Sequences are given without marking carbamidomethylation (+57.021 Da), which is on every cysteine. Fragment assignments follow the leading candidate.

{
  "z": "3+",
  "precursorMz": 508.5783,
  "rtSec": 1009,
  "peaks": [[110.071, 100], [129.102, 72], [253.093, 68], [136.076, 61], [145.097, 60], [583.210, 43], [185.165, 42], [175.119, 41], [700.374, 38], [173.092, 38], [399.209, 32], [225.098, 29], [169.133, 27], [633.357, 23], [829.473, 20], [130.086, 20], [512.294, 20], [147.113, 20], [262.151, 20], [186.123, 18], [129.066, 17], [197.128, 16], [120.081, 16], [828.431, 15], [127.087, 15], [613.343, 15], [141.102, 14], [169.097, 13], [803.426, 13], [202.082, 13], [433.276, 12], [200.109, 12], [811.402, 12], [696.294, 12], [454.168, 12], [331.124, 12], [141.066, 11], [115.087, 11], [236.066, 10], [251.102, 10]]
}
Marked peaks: 175.119 y1 +R, 262.151 y2 +S, 399.209 y3 +H, 200.109 y3++, 512.294 y4 +L, 613.343 y5 +T, 700.374 y6 +S, 828.431 y7 +Q, 253.093 b2 +DH, 454.168 b4 +SN, 583.210 b5 +E, 696.294 b6 +L, 811.402 y7-NH3, 225.098 a2, 202.082 int SN, 331.124 int SNE, 110.071 H immonium
Peptide matches:
#1 DHSNELQSTLHSR | secure
Modifications: none; Backbone bonds with an ion: 10 of 12; Order not shown by the fragments: D1-H2, S3-N4

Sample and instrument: Enzyme: trypsin. Fragmentation technique: HCD.